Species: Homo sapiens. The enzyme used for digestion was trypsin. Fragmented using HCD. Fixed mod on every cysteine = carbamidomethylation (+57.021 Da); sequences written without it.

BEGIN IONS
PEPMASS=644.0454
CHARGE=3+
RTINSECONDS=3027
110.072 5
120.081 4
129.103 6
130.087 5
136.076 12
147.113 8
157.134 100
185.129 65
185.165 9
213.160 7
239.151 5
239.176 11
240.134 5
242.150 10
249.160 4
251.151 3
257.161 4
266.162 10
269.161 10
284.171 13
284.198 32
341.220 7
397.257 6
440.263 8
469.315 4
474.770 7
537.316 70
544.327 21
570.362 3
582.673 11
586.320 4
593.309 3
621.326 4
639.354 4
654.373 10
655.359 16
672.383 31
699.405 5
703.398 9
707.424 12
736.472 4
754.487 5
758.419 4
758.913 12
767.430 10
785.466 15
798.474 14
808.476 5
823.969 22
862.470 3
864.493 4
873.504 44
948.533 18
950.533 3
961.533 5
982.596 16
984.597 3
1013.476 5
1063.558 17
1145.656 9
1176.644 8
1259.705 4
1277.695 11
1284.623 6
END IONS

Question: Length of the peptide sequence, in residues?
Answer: Length: 16 residues.

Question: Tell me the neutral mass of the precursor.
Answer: Multiplying (m/z − 1.00728) by 3 gives a neutral mass of 1929.114 Da.

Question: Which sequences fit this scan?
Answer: AIVLQKTIDYIQFLHK [secure, 99%]

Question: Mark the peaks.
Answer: 110.07 = H immonium, 120.08 = F immonium, 129.10 = y1-H2O, 130.09 = y1-NH3, 136.08 = Y immonium, 147.11 = y1, 157.13 = a2, 185.13 = b2, 185.17 = int. IV-CO, 213.16 = int. IV, 242.15 = int. LQ, 251.15 = int. LH, 257.16 = int. QK, 266.16 = y2-H2O, 284.17 = y2, 284.20 = b3, 341.22 = int. VLQ, 397.26 = y3, 469.32 = int. VLQK, 474.77 = y7 2+, 544.33 = y4, 582.67 = y14 3+, 639.35 = y10 2+, 655.36 = y5-NH3, 672.38 = y5, 703.40 = y11 2+, 736.47 = b7-H2O, 754.49 = b7, 785.47 = y6, 864.49 = y14-H2O 2+, 873.50 = y14 2+, 948.53 = y7, 982.60 = b9, 1063.56 = y8, 1145.66 = b10, 1176.64 = y9, 1277.70 = y10